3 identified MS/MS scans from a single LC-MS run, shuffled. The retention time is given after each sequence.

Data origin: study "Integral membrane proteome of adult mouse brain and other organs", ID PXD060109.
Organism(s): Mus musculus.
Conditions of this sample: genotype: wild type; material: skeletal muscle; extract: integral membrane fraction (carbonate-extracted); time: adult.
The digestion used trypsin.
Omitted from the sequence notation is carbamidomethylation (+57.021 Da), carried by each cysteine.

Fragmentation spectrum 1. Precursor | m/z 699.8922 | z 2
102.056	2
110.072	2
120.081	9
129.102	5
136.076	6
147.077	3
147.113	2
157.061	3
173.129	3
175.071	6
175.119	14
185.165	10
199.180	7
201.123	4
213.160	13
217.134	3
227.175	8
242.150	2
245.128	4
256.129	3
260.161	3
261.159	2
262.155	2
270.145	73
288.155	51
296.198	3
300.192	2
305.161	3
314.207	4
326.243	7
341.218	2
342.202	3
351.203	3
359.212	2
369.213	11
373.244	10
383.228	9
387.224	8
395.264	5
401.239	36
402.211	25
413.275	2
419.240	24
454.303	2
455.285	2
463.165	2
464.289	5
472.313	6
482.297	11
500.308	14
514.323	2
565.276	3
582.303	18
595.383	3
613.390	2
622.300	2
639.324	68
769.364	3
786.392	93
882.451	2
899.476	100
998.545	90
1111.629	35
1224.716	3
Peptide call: SSIIVLFGYPFR [near certain]
Assignments:
| m/z | ion |
|---|---|
| 175.119 | y1+ |
| 419.240 | y3+ |
| 582.303 | y4+ |
| 639.324 | y5+ |
| 786.392 | y6+ |
| 899.476 | y7+ |
| 998.545 | y8+ |
| 1111.629 | y9+ |
| 1224.716 | y10+ |
| 175.071 | b2+ |
| 288.155 | b3+ |
| 401.239 | b4+ |
| 500.308 | b5+ |
| 613.390 | b6+ |
| 305.161 | y2-NH3+ |
| 402.211 | y3-NH3+ |
| 565.276 | y4-NH3+ |
| 622.300 | y5-NH3+ |
| 769.364 | y6-NH3+ |
| 882.451 | y7-NH3+ |
| 157.061 | b2-H2O+ |
| 270.145 | b3-H2O+ |
| 383.228 | b4-H2O+ |
| 482.297 | b5-H2O+ |
| 595.383 | b6-H2O+ |
| 147.077 | a2+ |
| 260.161 | a3+ |
| 373.244 | a4+ |
| 472.313 | a5+ |
| 173.129 | int(SI-CO) |
| 185.165 | int(IV-CO) |
| 199.180 | int(II-CO) |
| 201.123 | int(SI) |
| 213.160 | int(IV) |
| 217.134 | int(PF-CO) |
| 227.175 | int(II) |
| 245.128 | int(PF) |
| 261.159 | int(LF) |
| 296.198 | int(SII-H2O) |
| 314.207 | int(SII) |
| 326.243 | int(IIV) |
| 413.275 | int(SIIV) |
| 120.081 | immonium F |
| 136.076 | immonium Y |
Retention time: 143.9 min

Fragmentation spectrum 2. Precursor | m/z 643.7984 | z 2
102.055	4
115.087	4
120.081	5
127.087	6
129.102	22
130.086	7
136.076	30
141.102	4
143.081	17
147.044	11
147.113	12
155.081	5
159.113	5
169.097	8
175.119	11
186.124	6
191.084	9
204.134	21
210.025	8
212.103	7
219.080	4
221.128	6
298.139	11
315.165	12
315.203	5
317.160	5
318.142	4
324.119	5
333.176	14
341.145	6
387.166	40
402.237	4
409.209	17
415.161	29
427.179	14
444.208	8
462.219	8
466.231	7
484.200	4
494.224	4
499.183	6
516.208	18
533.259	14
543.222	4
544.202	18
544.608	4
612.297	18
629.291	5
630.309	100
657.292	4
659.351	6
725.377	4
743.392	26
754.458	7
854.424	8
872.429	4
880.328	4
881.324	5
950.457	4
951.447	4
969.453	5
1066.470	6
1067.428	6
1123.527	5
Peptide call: YGPN[-17.0265]ELPAEEGK [very likely]
Assignments:
| m/z | ion |
|---|---|
| 147.113 | y1+ |
| 204.134 | y2+ |
| 333.176 | y3+ |
| 462.219 | y4+ |
| 533.259 | y5+ |
| 630.309 | y6+ |
| 743.392 | y7+ |
| 872.429 | y8+ |
| 969.453 | y9+ |
| 1123.527 | y11+ |
| 318.142 | b3+ |
| 415.161 | b4+ |
| 544.202 | b5+ |
| 657.292 | b6+ |
| 129.102 | y1-H2O+ |
| 130.086 | y1-NH3+ |
| 186.124 | y2-H2O+ |
| 315.165 | y3-H2O+ |
| 444.208 | y4-H2O+ |
| 612.297 | y6-H2O+ |
| 725.377 | y7-H2O+ |
| 854.424 | y8-H2O+ |
| 951.447 | y9-H2O+ |
| 387.166 | a4+ |
| 516.208 | a5+ |
| 629.291 | a6+ |
| 127.087 | int(GP-CO) |
| 141.102 | int(PA-CO) |
| 155.081 | int(GP) |
| 169.097 | int(PA) |
| 298.139 | int(PAE) |
| 324.119 | int(PN[-17.0265]E) |
| 427.179 | int(PAEE) |
| 484.200 | int(PAEEG) |
| 102.055 | immonium E |
| 136.076 | immonium Y |
Retention time: 57.5 min

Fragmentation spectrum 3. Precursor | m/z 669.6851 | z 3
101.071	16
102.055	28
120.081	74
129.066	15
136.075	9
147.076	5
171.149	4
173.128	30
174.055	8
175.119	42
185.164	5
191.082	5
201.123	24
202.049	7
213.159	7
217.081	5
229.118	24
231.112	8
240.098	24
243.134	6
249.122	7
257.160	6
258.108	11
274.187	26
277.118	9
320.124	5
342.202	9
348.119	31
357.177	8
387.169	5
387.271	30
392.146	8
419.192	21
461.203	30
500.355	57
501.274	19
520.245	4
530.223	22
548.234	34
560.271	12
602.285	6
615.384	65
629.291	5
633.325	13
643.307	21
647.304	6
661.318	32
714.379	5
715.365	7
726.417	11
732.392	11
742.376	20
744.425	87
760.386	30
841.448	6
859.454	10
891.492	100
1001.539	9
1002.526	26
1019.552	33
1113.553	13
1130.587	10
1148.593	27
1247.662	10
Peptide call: SLW[+31.9898]ELVVEQFEDLLVR [very likely]
Assignments:
| m/z | ion |
|---|---|
| 175.119 | y1+ |
| 274.187 | y2+ |
| 387.271 | y3+ |
| 500.355 | y4+ |
| 615.384 | y5+ |
| 744.425 | y6+ |
| 891.492 | y7+ |
| 1019.552 | y8+ |
| 1148.593 | y9+ |
| 1247.662 | y10+ |
| 201.123 | b2+ |
| 419.192 | b3+ |
| 548.234 | b4+ |
| 661.318 | b5+ |
| 760.386 | b6+ |
| 859.454 | b7+ |
| 257.160 | y2-NH3+ |
| 726.417 | y6-H2O+ |
| 1001.539 | y8-H2O+ |
| 1002.526 | y8-NH3+ |
| 501.274 | y8-H2O++ |
| 1130.587 | y9-H2O+ |
| 530.223 | b4-H2O+ |
| 643.307 | b5-H2O+ |
| 742.376 | b6-H2O+ |
| 841.448 | b7-H2O+ |
| 173.128 | a2+ |
| 633.325 | a5+ |
| 732.392 | a6+ |
| 185.164 | int(LV-CO) |
| 213.159 | int(LV) |
| 229.118 | int(VE) |
| 240.098 | int(EQ-H2O) |
| 243.134 | int(EL) |
| 249.122 | int(FE-CO) |
| 258.108 | int(EQ) |
| 277.118 | int(FE) |
| 320.124 | int(W[+31.9898]E-CO) |
| 342.202 | int(ELV) |
| 348.119 | int(W[+31.9898]E) |
| 357.177 | int(VEQ) |
| 392.146 | int(FED) |
| 461.203 | int(LW[+31.9898]E) |
| 560.271 | int(W[+31.9898]ELV) |
| 101.071 | immonium Q |
| 102.055 | immonium E |
| 120.081 | immonium F |
Retention time: 150.2 min